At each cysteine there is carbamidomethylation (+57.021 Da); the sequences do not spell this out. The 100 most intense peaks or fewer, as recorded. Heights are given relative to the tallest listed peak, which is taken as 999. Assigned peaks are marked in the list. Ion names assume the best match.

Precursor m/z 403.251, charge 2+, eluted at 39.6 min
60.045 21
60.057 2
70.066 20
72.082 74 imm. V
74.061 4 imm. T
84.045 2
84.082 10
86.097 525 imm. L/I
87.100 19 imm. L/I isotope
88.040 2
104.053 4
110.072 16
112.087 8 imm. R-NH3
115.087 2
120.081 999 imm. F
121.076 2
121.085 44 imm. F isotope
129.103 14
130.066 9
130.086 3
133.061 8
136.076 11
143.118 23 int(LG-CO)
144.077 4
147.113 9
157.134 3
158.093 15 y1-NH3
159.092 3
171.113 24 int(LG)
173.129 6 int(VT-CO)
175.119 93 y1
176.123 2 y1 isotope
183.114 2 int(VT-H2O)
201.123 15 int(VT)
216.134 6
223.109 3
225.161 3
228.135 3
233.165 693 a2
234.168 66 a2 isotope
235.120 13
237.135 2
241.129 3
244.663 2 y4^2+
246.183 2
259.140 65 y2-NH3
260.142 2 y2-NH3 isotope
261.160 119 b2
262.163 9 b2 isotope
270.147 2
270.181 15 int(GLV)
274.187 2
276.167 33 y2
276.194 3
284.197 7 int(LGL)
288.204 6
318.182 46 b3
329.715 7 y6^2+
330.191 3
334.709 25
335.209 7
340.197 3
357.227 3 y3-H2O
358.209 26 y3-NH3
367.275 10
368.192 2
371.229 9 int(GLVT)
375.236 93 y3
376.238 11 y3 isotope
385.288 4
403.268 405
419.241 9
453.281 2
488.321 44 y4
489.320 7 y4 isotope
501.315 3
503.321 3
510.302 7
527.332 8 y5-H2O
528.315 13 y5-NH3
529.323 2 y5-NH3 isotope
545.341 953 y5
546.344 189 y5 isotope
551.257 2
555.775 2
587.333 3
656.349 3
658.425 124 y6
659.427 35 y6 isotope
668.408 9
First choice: FLGLVTR
Conf.: high, 99%
Modifications: none
Chemical formula: C38H64N10O9
Calculated monoisotopic mass: 804.4858 Da
Matched intensity: 86%
Bonds covered: 6 of 6
From protein: Cysteine synthase B (GPY51_20795, A0A6L9JPC8)
Residues: 437-443
Species: Photorhabdus laumondii
Precursor neutral mass: 804.487 Da
Residues whose order the peaks leave open: none

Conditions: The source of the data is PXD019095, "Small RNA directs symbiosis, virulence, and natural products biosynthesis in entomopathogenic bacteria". Sample from Photorhabdus laumondii. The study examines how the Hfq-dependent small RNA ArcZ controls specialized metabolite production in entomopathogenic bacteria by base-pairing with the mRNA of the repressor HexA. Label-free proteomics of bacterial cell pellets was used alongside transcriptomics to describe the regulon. Protease for the digest: trypsin. MS instrument: Q Exactive.